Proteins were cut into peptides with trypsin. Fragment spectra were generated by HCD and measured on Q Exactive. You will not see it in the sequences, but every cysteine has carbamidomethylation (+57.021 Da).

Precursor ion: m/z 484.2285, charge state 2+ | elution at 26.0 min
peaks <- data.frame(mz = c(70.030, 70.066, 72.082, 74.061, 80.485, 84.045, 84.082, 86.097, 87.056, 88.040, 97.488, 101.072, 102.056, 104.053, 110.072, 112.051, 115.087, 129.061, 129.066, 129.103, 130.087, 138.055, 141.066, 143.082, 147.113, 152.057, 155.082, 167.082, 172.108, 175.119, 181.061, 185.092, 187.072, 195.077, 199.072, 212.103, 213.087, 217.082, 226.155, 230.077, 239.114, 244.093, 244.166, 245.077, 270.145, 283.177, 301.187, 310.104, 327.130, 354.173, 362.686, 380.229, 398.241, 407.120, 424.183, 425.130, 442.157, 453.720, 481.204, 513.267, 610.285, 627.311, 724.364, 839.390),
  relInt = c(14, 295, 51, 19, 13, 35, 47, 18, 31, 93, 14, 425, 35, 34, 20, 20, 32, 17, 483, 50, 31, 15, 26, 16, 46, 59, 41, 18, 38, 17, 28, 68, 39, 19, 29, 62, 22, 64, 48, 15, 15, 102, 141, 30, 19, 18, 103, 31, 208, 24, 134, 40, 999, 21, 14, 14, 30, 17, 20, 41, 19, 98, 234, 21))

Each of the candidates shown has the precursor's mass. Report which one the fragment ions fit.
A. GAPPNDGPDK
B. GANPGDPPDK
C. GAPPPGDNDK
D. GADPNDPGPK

It is D, GADPNDPGPK. Counting the matched b and y ions gives 3 for A, 3 for B, 3 for C and 11 for D.

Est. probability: 99%
Assigned peaks: 70.066 imm. P, 84.082 imm. K-17, 87.056 imm. N, 88.040 imm. D, 101.072 a2, 129.066 b2, 129.103 y1-18, 130.087 y1-17, 147.113 y1, 155.082 internal PG, 185.092 internal DP-28, 187.072 internal AD, 212.103 internal PN, 213.087 internal DP, 226.155 y2-18, 230.077 internal ND, 244.093 b3, 244.166 y2, 283.177 y3-18, 301.187 y3, 327.130 internal DPN, 354.173 y7-17^2+, 362.686 y7^2+, 380.229 y4-18, 398.241 y4, 424.183 internal PNDP, 442.157 internal DPND, 481.204 internal PNDPG, 513.267 y5, 610.285 y6-17, 627.311 y6, 724.364 y7, 839.390 y8